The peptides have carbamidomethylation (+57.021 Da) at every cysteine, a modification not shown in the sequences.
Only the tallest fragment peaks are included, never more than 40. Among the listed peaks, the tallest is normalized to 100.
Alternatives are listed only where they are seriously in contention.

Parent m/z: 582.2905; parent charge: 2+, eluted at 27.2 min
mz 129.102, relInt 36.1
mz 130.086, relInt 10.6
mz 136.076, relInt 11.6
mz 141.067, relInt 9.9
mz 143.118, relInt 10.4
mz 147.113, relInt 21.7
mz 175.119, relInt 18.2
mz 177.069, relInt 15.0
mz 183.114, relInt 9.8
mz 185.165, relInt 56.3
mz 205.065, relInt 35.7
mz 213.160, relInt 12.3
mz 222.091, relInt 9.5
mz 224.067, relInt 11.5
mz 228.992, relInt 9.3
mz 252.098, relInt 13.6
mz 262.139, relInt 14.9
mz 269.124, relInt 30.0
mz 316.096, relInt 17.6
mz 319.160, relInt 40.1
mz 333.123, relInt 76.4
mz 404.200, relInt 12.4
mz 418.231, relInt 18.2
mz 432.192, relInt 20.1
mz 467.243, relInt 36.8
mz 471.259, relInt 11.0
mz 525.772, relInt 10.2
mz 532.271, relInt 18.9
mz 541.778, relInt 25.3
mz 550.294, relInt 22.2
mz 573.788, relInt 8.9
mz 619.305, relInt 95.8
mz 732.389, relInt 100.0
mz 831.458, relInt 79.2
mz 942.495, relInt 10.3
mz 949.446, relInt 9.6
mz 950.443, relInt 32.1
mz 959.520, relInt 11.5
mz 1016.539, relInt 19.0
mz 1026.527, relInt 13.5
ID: M(+15.99)GQVISNVGDK
Posterior probability: 0.99
Monoisotopic mass: 1162.5652 Da
Explained intensity: 78%
Observed mass: 1162.566 Da
Peak assignments: y1-H2O = 129.102, y1-NH3 = 130.086, b2-CH4SO = 141.067, y1 = 147.113, a2 = 177.069, int. VI-CO = 185.165, b2 = 205.065, int. VI = 213.160, y2 = 262.139, b3-CH4SO = 269.124, b3-NH3 = 316.096, y3 = 319.160, b3 = 333.123, a4 = 404.200, y4 = 418.231, b4 = 432.192, y9-H2O(2+) = 471.259, y5 = 532.271, prec-CH4SO(2+) = 550.294, y6 = 619.305, y7 = 732.389, y8 = 831.458, y9-NH3 = 942.495, y9 = 959.520, y10 = 1016.539

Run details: Conditions of this sample: organism: Metallosphaera javensis; material: whole cells; treatment: none (host monoculture). Digestion enzyme: trypsin. The measurements used Orbitrap Exploris 480 as the mass spectrometer and HCD for fragmentation.